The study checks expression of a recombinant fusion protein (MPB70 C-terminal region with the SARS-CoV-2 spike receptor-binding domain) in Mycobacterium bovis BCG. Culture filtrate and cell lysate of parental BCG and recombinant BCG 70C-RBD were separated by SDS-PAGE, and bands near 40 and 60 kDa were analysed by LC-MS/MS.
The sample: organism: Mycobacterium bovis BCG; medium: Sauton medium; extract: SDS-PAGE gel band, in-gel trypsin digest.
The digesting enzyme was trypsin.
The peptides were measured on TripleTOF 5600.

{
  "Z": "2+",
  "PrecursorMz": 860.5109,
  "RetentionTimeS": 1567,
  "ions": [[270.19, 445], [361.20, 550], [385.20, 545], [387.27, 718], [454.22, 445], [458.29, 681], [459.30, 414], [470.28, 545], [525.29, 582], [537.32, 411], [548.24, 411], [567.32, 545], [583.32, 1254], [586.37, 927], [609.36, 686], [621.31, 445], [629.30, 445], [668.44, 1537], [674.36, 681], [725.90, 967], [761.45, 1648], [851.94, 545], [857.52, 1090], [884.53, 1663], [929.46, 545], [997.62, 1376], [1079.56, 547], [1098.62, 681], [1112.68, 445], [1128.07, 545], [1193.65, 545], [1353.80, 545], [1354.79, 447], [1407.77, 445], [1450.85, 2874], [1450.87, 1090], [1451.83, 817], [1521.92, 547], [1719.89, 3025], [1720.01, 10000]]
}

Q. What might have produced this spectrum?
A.
1) VVAPELNLGQLAQVLR	0.99

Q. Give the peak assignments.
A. 387.27 is y(3); 586.37 is y(5); 884.53 is y(8); 997.62 is y(9); 1353.80 is y(12); 1450.85 is y(13); 761.45 is y(14)++; 270.19 is b(3); 609.36 is b(6); 1720.01 is parent; 567.32 is PELNL internal

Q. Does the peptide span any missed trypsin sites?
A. No missed sites.

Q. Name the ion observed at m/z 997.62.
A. Peak m/z 997.62 -> y(9): the last 9 residues (LGQLAQVLR), charge 1+.

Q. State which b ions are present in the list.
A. b3 and b6.

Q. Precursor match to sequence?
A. Error +1.7 ppm vs. calculated m/z 860.5094.